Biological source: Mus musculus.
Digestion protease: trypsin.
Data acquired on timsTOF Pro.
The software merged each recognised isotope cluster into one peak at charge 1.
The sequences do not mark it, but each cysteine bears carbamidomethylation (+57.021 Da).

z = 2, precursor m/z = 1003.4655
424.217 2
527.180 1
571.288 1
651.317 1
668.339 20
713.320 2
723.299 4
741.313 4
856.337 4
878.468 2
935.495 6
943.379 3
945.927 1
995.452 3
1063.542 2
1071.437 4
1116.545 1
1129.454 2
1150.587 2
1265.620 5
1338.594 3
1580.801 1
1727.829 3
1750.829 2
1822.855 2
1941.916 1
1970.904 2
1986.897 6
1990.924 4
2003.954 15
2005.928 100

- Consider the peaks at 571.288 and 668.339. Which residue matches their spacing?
  Taking the difference yields 97.051, in agreement with proline (P), residue mass 97.053.

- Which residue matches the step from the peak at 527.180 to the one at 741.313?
  Gap of 214.133 observed, consistent with residue mass 214.132 for lysine (K) with hydroxyisobutyrylation.

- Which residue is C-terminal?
  It is lysine (K).

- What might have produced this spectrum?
  DYM[Oxidation]TK[hydroxyisobutyryl]DSQGPLPFYNK
Confidence in the match: probable, 90%

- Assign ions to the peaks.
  {"424.22": "y3", "527.18": "b4", "571.29": "y4", "651.32": "y5-NH3", "668.34": "y5", "713.32": "a5", "723.30": "b5-H2O", "741.31": "b5", "856.34": "b6", "878.47": "y7", "935.50": "y8", "943.38": "b7", "1063.54": "y9", "1071.44": "b8", "1150.59": "y10", "1265.62": "y11", "1338.59": "b11", "1580.80": "y13", "1727.83": "y14", "2005.93": "parent"}

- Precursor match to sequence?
  Using the theoretical m/z of 1003.4642, one obtains an error of +1.3 ppm.

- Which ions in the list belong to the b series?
  b4, b5, b6, b7, b8 and b11.

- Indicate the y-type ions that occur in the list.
  y3, y4, y5, y7, y8, y9, y10, y11, y13 and y14.

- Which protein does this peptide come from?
  Mitochondrial dicarboxylate carrier (Slc25a10, Q9QZD8), residues 86 to 101.